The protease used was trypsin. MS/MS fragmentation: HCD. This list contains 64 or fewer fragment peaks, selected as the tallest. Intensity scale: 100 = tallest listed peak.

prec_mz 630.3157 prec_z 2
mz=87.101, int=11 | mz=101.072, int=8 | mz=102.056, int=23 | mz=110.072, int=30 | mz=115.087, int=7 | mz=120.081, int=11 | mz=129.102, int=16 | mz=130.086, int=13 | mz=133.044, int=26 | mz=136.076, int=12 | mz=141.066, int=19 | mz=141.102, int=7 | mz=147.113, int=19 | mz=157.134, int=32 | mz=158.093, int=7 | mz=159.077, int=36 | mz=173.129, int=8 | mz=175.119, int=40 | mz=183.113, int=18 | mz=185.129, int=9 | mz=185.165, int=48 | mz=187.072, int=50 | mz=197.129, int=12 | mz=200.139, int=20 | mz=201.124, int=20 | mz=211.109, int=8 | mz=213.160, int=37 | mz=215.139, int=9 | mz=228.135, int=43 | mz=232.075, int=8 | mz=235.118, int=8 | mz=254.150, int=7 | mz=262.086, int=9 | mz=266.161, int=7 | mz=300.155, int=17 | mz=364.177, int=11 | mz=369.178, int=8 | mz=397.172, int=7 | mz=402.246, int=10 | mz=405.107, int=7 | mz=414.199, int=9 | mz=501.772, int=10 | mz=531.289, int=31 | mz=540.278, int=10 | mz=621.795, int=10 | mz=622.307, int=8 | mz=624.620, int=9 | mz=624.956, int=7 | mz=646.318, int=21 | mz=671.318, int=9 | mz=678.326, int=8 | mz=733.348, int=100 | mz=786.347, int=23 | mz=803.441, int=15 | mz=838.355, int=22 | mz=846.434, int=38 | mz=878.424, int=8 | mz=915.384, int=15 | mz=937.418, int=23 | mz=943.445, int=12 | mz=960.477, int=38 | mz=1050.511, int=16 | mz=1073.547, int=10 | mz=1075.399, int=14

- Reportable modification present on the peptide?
  No, nothing to report.

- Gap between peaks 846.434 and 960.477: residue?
  Gap: 114.043 | Match: asparagine (N) | Residue mass: 114.043

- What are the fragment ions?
    175.12 y1
  402.25 y3
  531.29 y4
  646.32 y5
  733.35 y6
  846.43 y7
  960.48 y8
  187.07 b2
  300.16 b3
  414.20 b4
  158.09 y1-NH3
  943.45 y8-NH3
  397.17 b4-NH3
  159.08 a2
  101.07 imm. Q
  102.06 imm. E

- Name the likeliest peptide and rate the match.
  GELNLSDEQVR
Estimated confidence: 99%

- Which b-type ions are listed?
  b2, b3 and b4.